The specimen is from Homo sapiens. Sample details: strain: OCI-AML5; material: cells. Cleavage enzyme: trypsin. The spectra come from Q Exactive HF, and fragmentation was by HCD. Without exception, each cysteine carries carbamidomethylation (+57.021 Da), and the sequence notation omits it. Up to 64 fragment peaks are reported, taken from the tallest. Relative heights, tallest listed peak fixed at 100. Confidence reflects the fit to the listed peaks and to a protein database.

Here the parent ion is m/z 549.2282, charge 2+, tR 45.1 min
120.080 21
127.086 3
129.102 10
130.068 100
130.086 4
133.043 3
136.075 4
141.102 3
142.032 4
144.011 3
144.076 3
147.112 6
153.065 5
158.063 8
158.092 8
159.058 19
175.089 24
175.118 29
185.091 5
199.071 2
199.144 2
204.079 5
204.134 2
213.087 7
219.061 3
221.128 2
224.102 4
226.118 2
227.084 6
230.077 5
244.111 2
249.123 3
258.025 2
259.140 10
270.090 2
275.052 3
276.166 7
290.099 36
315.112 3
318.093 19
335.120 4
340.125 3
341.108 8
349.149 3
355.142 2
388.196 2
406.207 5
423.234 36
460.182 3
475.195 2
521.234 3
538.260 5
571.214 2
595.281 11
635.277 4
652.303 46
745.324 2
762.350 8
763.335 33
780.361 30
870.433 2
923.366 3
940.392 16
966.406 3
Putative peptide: [Delta:H(2)C(2)]-MCQGGDFTR (90%)
Monoisotopic mass: 1096.4430 Da | Precursor mass error: -1.0 ppm | Bond coverage: 8 of 8 | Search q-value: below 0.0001 | Observed mass: 1096.442 Da | Order not shown by the fragments: none
Identified fragments: y1 175.12, y2 276.17, y3 423.23, y4 538.26, y5 595.28, y6 652.30, y7 780.36, y8 940.39, b1 158.06, b2 318.09, y1-NH3 158.09, y2-NH3 259.14, y3-NH3 406.21, y4-NH3 521.23, y6-NH3 635.28, y7-H2O 762.35, y7-NH3 763.34, y8-NH3 923.37, a1 130.07, a2 290.10, internal-FT-CO 221.13, internal-GGD 230.08, internal-FT 249.12, F immonium 120.08, C(cam) immonium 133.04